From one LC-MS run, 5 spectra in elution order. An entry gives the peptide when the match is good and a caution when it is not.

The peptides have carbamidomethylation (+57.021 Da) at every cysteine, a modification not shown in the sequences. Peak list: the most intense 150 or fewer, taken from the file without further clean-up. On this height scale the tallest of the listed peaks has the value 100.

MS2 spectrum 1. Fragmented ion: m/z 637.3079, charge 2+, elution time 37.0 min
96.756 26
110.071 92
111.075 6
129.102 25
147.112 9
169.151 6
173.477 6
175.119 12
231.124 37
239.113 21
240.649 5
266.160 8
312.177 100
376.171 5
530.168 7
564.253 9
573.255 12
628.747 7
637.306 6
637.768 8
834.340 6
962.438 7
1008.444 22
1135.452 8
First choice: KHTMSYVDHR, probability 0.90
Chemical formula: C54H84N18O16S; Theoretical neutral mass: 1272.6033 Da; Cleavages seen: 4 of 9; From protein: Succinate dehydrogenase [ubiquinone] flavoprotein subunit, mitochondrial (TRIADDRAFT_38520, B3SD21); Position in protein: 548-557; Neutral mass: 1272.601 Da
Peaks accounted for:
175.119	y1
312.177	y2
1008.444	y8
573.255	y9++
266.160	b2
962.438	b8
564.253	y9-H2O++
637.306	p++
239.113	int. HT
110.071	imm. H
111.075	imm. H M+1

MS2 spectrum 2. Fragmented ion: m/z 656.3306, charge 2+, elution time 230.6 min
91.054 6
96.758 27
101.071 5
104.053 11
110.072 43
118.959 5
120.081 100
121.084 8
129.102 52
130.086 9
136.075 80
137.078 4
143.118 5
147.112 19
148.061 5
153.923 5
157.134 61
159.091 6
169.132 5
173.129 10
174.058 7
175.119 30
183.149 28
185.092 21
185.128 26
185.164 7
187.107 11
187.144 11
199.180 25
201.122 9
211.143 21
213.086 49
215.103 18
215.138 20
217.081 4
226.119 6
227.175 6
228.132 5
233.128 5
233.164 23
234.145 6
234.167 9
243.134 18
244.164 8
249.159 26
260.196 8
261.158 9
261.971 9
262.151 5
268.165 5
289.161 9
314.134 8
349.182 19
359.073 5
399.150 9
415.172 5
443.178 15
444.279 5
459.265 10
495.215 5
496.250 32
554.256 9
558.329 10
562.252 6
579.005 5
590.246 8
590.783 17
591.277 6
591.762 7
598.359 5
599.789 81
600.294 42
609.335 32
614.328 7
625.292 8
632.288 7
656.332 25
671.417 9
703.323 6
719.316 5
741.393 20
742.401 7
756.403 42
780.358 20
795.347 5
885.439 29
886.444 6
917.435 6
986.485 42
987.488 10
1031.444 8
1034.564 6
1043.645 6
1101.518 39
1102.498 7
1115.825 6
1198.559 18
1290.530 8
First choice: IPDTEFIFSSR, probability 0.99
Chemical formula: C60H90N14O19; Theoretical neutral mass: 1310.6507 Da; Cleavages seen: 10 of 10; From protein: Peroxisomal multifunctional enzyme type 2 (TRIADDRAFT_19721, B3RJ25); Position in protein: 326-336; Neutral mass: 1310.647 Da
Peaks accounted for:
175.119	y1
262.151	y2
349.182	y3
496.250	y4
609.335	y5
756.403	y6
885.439	y7
986.485	y8
1101.518	y9
1198.559	y10
599.789	y10++
211.143	b2
703.323	b6
590.783	y10-H2O++
591.277	y10-NH3++
183.149	a2
656.332	p++
314.134	int. PDT
443.178	int. PDTE
590.246	int. PDTEF
120.081	imm. F
121.084	imm. F M+1
600.294	y10++ M+1
886.444	y7 M+1
987.488	y8 M+1

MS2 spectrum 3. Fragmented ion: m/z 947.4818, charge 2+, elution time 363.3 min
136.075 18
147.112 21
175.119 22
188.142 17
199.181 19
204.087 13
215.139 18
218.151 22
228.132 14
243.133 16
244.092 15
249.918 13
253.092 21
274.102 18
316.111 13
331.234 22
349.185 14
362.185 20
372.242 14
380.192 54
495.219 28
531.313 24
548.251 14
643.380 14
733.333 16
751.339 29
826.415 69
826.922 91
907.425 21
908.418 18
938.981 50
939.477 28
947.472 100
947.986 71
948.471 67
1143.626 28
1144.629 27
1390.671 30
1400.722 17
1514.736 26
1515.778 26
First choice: ELHDANAGVELVDEALAK, probability 0.99
Chemical formula: C81H132N22O30; Theoretical neutral mass: 1892.9480 Da; Cleavages seen: 9 of 17; From protein: HP domain-containing protein (TRIADDRAFT_54421, B3RRZ6); Position in protein: 755-772; Neutral mass: 1892.949 Da
Peaks accounted for:
147.112	y1
218.151	y2
331.234	y3
531.313	y5
1143.626	y11
826.415	y16++
243.133	b2
380.192	b3
495.219	b4
751.339	b7
907.425	b9
362.185	b3-H2O
548.251	b5-H2O
733.333	b7-H2O
215.139	a2
228.132	int. AGV
253.092	int. HD
316.111	int. DEA
826.922	y16++ M+1
1144.629	y11 M+1

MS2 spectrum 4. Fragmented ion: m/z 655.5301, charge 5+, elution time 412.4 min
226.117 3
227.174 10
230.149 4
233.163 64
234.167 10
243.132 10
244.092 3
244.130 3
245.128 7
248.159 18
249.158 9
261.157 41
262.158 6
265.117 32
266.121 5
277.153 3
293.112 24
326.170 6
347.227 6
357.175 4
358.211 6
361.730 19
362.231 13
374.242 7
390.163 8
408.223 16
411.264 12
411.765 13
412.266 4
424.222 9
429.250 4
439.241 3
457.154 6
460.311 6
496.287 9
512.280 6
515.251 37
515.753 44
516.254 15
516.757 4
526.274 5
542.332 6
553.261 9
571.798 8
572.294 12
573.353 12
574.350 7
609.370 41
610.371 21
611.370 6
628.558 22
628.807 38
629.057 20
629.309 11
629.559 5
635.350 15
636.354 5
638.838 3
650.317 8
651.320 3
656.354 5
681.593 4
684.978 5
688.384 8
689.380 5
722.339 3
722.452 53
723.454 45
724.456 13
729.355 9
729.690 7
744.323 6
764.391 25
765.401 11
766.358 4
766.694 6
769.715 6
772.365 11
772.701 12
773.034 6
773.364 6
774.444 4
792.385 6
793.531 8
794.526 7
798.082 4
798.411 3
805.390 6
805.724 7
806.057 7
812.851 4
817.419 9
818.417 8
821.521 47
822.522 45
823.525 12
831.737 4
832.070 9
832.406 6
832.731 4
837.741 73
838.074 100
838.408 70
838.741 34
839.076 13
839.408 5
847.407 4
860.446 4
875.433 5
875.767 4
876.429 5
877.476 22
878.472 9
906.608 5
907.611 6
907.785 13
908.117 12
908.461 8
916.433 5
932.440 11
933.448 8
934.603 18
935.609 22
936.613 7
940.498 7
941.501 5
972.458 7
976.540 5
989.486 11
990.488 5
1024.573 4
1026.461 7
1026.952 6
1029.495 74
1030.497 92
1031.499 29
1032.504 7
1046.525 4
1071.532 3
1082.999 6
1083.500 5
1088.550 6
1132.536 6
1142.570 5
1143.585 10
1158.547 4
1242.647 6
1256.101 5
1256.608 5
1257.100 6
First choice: FLYEPLPVESHLQHCFHDHLNAEIVTK, probability 0.99
Chemical formula: C150H221N39O42S; Theoretical neutral mass: 3272.6077 Da; Cleavages seen: 15 of 26; From protein: U5 small nuclear ribonucleoprotein 200 kDa helicase (TRIADDRAFT_51100, B3SBW2); Position in protein: 1717-1743; Neutral mass: 3272.614 Da
Peaks accounted for:
248.159	y2
347.227	y3
460.311	y4
774.444	y7
1024.573	y9
638.838	y11++
792.385	y13++
729.355	y18+++
772.365	y19+++
805.390	y20+++
1256.101	y21++
837.741	y21+++
875.433	y22+++
907.785	y23+++
261.157	b2
424.222	b3
553.261	b4
650.317	b5
860.446	b7
1088.550	b9
230.149	y2-H2O
916.433	y15-NH3++
972.458	y16-H2O++
233.163	a2
326.170	int. PVE
390.163	int. YEP
234.167	a2 M+1
262.158	b2 M+1
651.320	b5 M+1
729.690	y18+++ M+1
772.701	y19+++ M+1
773.034	y19+++ M+2
773.364	y19+++ M+3
805.724	y20+++ M+1
806.057	y20+++ M+2
838.074	y21+++ M+1
838.408	y21+++ M+2
838.741	y21+++ M+3
875.767	y22+++ M+1
908.117	y23+++ M+1
1256.608	y21++ M+1
1257.100	y21++ M+2
Looks chimeric with: RIPEIIVLPDEDWIVR (3+), giving b4 496.287, b5 609.370, b6 722.452, y6 817.419, b7 821.521, y7 932.440, b8 934.603, y8 1029.495

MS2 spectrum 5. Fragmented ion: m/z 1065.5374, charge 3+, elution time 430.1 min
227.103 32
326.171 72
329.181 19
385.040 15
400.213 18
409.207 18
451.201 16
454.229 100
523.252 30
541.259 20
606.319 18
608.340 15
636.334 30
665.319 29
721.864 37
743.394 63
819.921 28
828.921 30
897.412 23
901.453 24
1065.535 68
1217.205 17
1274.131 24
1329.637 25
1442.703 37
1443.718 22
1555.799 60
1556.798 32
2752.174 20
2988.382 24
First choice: YVESLLHTQEELITYWEGFIPEVQSIA, probability 0.60; or something else, probability 0.40
Neutral mass: 3193.590 Da
Peaks accounted for:
743.394	y7
1329.637	b11
665.319	b11++
1442.703	b12
721.864	b12++
1555.799	b13
828.921	b14++
400.213	y4-H2O
819.921	b14-H2O++
901.453	b15-H2O++
1065.535	p+++
227.103	int. PE
326.171	int. PEV
329.181	int. QSI
454.229	int. PEVQ
541.259	int. PEVQS
1443.718	b12 M+1
1556.798	b13 M+1

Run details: Source species: Trichoplax sp. H2. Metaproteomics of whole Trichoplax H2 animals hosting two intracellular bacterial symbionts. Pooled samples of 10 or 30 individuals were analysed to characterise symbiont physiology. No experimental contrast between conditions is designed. Recorded for this sample: material: whole animals. Protein digestion was performed with trypsin. The instrument in this experiment was Q Exactive; ions were fragmented by HCD.